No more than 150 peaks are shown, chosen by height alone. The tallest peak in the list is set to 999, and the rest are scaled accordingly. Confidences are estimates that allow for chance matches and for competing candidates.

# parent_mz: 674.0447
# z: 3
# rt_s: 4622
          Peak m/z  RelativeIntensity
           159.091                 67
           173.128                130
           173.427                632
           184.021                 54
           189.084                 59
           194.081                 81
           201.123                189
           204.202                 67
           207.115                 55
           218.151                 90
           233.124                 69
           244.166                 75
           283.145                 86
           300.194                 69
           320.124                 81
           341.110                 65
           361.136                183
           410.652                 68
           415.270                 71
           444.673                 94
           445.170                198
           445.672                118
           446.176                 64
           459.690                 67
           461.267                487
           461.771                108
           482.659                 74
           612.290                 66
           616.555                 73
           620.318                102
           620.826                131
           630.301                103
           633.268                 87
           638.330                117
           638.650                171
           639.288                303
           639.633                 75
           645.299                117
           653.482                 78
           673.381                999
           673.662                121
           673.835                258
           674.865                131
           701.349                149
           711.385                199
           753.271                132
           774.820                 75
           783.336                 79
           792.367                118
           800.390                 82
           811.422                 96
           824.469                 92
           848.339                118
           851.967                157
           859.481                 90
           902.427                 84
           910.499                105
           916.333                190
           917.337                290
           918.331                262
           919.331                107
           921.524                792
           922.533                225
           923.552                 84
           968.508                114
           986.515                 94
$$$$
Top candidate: SIVVKENDTLPLGQHTLR
Probability correct: 90%
Chemical formula: C88H150N26O28
Calculated mass: 2019.1113 Da
Share of listed intensity explained: 28%
Source protein: Metallo-beta-lactamase domain protein (CLOSTASPAR_05243, C0D7J6)
Protein positions: 155-172
Matched peaks: 173.128 a2, 201.123 b2, 300.194 b3, 461.267 y8²⁺, 461.771 y8²⁺ 13C, 711.385 y6, 811.422 y14²⁺, 824.469 y7, 851.967 y15-H2O²⁺, 910.499 y16²⁺, 921.524 y8, 922.533 y8 13C, 968.508 b9-H2O, 986.515 b9

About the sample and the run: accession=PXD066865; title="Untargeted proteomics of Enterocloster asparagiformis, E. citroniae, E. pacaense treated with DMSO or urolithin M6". Recorded for this sample: material: cell lysate; treatment: vehicle (DMSO); time: 4 h. Proteins were cut into peptides with trypsin. Which instrument? Orbitrap Fusion.